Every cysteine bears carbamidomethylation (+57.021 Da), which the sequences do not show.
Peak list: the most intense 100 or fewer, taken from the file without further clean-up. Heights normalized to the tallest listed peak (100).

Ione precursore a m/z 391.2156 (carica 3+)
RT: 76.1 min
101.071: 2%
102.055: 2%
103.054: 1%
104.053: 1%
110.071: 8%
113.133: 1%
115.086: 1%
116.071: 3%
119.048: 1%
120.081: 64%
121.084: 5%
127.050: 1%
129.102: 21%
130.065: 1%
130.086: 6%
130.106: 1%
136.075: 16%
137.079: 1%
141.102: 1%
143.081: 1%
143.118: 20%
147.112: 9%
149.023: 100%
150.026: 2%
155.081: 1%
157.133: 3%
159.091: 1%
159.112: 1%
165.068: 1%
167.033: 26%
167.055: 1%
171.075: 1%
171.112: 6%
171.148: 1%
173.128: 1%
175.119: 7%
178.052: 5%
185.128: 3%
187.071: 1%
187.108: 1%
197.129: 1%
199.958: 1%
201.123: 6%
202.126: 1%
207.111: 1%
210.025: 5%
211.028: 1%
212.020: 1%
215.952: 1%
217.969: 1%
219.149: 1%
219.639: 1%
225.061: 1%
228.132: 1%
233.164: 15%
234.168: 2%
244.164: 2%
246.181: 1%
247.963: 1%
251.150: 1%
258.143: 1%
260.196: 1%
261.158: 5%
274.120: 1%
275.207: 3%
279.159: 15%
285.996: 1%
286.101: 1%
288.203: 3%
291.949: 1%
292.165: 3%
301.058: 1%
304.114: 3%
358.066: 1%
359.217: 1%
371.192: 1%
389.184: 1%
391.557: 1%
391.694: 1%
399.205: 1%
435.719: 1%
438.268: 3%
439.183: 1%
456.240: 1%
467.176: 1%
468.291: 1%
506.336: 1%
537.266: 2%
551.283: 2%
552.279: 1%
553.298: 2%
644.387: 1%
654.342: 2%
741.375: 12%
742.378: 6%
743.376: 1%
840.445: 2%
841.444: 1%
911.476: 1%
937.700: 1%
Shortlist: {"FLAVSTDYKK": "99%"}
Modifications: none; Chemical formula: C55H86N12O16; Calculated mass: 1170.6285 Da; Share of listed intensity explained: 41%; Bonds covered: 8 of 9; Order taken from the database: F1-L2
What each peak is: y(1) +K = 147.11 | y(2) +K = 275.21 | y(3) +Y = 438.27 | y(3)++ = 219.64 | y(4) +D = 553.30 | y(5) +T = 654.34 | y(6) +S = 741.38 | y(6)++ = 371.19 | y(7) +V = 840.45 | y(8) +A = 911.48 | y(8)++ = 456.24 | b(2) +FL = 261.16 | y(1)-H2O = 129.10 | y(1)-NH3 = 130.09 | a(2) = 233.16 | internal-AVS = 258.14 | internal-STD-H2O = 286.10 | internal-STD = 304.11 | internal-STDY = 467.18 | immonium F = 120.08 | immonium Y = 136.08 | immonium F iso1 = 121.08 | y(1)-H2O iso1 = 130.11 | immonium Y iso1 = 137.08 | a(2) iso1 = 234.17 | y(6) iso1 = 742.38 | y(6) iso2 = 743.38 | y(7) iso1 = 841.44

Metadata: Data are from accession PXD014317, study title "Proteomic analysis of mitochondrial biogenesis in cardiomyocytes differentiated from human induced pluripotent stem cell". The study's record names Homo sapiens and Mus musculus. The enzyme used for digestion was trypsin. The data come from Q Exactive.